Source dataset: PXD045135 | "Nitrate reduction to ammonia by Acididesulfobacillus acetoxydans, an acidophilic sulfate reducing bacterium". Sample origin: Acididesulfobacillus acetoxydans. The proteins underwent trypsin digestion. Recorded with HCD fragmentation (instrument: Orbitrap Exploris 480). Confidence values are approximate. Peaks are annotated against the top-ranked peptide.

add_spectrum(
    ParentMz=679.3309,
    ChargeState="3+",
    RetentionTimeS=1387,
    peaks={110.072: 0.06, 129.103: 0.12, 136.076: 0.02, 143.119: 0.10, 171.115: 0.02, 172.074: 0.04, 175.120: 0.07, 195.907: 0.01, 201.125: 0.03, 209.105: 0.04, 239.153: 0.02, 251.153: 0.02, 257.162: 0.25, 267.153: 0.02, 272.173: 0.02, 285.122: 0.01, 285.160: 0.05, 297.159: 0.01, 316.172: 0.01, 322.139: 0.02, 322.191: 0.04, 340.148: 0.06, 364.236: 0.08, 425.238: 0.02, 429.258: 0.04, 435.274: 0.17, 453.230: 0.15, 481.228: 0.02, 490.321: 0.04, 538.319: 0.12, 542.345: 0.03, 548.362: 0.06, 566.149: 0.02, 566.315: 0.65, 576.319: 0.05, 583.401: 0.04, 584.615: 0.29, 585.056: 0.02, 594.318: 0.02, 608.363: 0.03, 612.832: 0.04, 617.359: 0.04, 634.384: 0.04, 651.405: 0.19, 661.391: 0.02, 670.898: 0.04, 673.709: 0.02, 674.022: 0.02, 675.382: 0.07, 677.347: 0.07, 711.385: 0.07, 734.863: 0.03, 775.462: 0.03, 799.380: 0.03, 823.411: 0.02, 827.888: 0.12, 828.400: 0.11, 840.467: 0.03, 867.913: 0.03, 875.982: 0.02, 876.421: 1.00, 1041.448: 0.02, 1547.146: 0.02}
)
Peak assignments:
175.12,y(1)+ +R
711.39,y(5)+
612.83,y(9)++
677.35,y(10)++ +E
734.86,y(11)++ +D
799.38,y(12)++ +E
827.89,y(13)++ +G
876.42,y(14)++ +P
172.07,b(3)+ +GGG
285.16,b(4)+ +I
823.41,y(6)-NH3+
867.91,y(14)-NH3++
257.16,a(4)+
136.08,immonium Y
Possible identities:
1. GGGIPGEDEERVEPYYIR, 99%
Mods: none
Chemical formula: C89H134N24O31
Theoretical neutral mass: 2034.9647 Da
Intensity explained: 37%
Source protein: 1-acylglycerophosphocholine O-acyltransferase (DEACI_0621, A0A8S0XB35)
Observed mass: 2034.971 Da